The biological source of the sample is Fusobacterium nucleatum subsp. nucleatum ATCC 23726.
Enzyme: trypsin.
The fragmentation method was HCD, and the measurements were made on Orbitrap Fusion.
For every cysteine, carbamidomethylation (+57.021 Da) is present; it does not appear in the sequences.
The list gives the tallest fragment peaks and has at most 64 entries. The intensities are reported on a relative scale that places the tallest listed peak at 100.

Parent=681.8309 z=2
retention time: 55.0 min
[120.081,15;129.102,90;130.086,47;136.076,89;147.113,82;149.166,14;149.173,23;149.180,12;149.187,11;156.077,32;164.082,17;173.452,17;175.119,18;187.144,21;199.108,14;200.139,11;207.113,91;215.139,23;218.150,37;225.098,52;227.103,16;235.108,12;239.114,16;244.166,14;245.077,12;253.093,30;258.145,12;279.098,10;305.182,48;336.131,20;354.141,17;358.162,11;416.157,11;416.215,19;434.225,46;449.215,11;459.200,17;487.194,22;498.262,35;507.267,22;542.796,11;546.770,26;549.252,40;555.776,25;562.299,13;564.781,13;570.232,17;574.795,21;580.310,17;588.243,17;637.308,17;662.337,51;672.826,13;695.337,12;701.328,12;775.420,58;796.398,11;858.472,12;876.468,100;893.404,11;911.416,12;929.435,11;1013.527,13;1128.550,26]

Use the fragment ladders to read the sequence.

For precursor m/z 681.8309 and charge 2+: neutral mass 1361.647 Da.

In the y series, reading runs from the C-terminus and begins at water plus a proton (19.018):
y1 147.113: +128.095 = K
y2 218.150: +71.037 = A
y3 305.182: +87.032 = S
y4 434.225: +129.043 = E
y5 549.252: +115.027 = D
y6 662.337: +113.085 = L/I
y7 775.420: +113.083 = L/I
y8 876.468: +101.048 = T
y9 1013.527: +137.059 = H
y10 1128.550: +115.023 = D
From the final y ion to the full peptide (MH+): 234.10 = a gap that fits A + Y, or F + S, or H + P (order open)

b ions, from the N-terminus, starting at a proton (1.007):
b2 235.108: +234.101 = a gap that fits A + Y, or F + S, or H + P (order open)
b4 487.194: +252.086 = a gap that fits D + H (order open)
b5 588.243: +101.049 = T
b6 701.328: +113.085 = L/I
b8 929.435: +228.107 = a gap that fits D + L/I, or E + V, or M + P (order open)

The steps fix (234.101 Da)DHTLLDESAK, where a mass stands for residues that they leave open. L = Leu or Ile.

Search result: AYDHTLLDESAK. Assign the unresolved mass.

234.101: AY, 234.100 by calculation
Whole peptide: calculated 1361.646 Da, measured 1361.647.

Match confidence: 99%
Assignments: 876.468 = y8 | 207.113 = a2 | 129.102 = y1-H2O | 136.076 = Imm-Y | 147.113 = y1 | 775.420 = y7 | 225.098 = internal DH-CO | 662.337 = y6 | 305.182 = y3 | 130.086 = y1-NH3 | 434.225 = y4 | 549.252 = y5 | 218.150 = y2 | 498.262 = y9-H2O++ | 253.093 = internal DH | 1128.550 = y10 | 555.776 = y10-H2O++ | 215.139 = internal TL | 487.194 = b4 | 507.267 = y9++ | 187.144 = internal TL-CO | 336.131 = internal DHT-H2O | 416.215 = y4-H2O | 570.232 = b5-H2O | 459.200 = a4 | 637.308 = y11-H2O++ | 588.243 = b5 | 354.141 = internal DHT | 239.114 = internal HT | 564.781 = y10++ | 1013.527 = y9 | 672.826 = precursor-H2O++ | 235.108 = b2 | 245.077 = internal DE | 701.328 = b6 | 200.139 = y2-H2O | 929.435 = b8 | 416.157 = internal YDH | 796.398 = b7-H2O | 358.162 = internal LDE | 279.098 = internal YD